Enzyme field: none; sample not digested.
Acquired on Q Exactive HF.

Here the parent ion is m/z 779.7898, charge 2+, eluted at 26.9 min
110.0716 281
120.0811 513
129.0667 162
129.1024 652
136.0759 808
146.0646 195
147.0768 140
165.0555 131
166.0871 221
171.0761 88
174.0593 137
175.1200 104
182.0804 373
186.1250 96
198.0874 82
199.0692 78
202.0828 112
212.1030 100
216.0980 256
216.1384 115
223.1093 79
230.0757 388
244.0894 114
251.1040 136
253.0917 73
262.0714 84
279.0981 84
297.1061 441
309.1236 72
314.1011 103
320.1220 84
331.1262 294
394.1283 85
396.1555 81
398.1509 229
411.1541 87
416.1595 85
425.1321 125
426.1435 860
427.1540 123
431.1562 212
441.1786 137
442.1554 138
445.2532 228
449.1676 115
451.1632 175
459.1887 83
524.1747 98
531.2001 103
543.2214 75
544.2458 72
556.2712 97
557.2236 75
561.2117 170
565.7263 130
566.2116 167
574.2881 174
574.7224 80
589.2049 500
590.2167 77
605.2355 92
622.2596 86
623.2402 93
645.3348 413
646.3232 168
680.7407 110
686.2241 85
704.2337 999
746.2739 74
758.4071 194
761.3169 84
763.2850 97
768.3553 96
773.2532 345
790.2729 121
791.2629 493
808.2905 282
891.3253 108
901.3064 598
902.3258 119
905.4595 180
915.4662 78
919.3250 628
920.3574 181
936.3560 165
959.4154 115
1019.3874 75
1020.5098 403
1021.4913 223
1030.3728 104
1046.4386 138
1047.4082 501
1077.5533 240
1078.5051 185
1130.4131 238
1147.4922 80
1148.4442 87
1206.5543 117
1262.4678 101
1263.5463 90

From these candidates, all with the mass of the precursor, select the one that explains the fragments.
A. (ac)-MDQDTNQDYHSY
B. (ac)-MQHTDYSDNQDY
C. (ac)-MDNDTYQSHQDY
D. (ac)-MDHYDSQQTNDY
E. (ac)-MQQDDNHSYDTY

It is D, (ac)-MDHYDSQQTNDY.

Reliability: 99%
Peak annotations: y1+ at 182.0804 | y2+ at 297.1061 | y3+ at 411.1541 | b1+ at 174.0593 | b3+ at 426.1435 | b4+ at 589.2049 | b5+ at 704.2337 | b6+ at 791.2629 | b7+ at 919.3250 | b8+ at 1047.4082 | b9+ at 1148.4442 | b9++ at 574.7224 | b10+ at 1262.4678 | y2-H2O+ at 279.0981 | y3-NH3+ at 394.1283 | y5-H2O+ at 622.2596 | y5-NH3+ at 623.2402 | b5-H2O+ at 686.2241 | b6-H2O+ at 773.2532 | b7-H2O+ at 901.3064 | b7-H2O++ at 451.1632 | b8-NH3+ at 1030.3728 | b9-H2O+ at 1130.4131 | b9-H2O++ at 565.7263 | b9-NH3++ at 566.2116 | b11-NH3++ at 680.7407 | a1+ at 146.0646 | a3+ at 398.1509 | a4+ at 561.2117 | a7+ at 891.3253 | a8+ at 1019.3874 | int(SQ-H2O) at 198.0874 | int(ND-CO) at 202.0828 | int(SQ) at 216.0980 | int(ND) at 230.0757 | int(DH) at 253.0917 | int(DSQ) at 331.1262 | int(DHY) at 416.1595 | int(DSQQ) at 459.1887 | Imm-H at 110.0716 | Imm-Y at 136.0759 | b3+ iso1 at 427.1540 | b4+ iso1 at 590.2167
Probable co-eluting peptide: SSSYSKQFTSSTSYNRGDSTF (3+, m/z 779.68): y1+ at 166.0871 | b7+ at 768.3553 | y8+ at 959.4154 | y9+ at 1046.4386 | y10+ at 1147.4922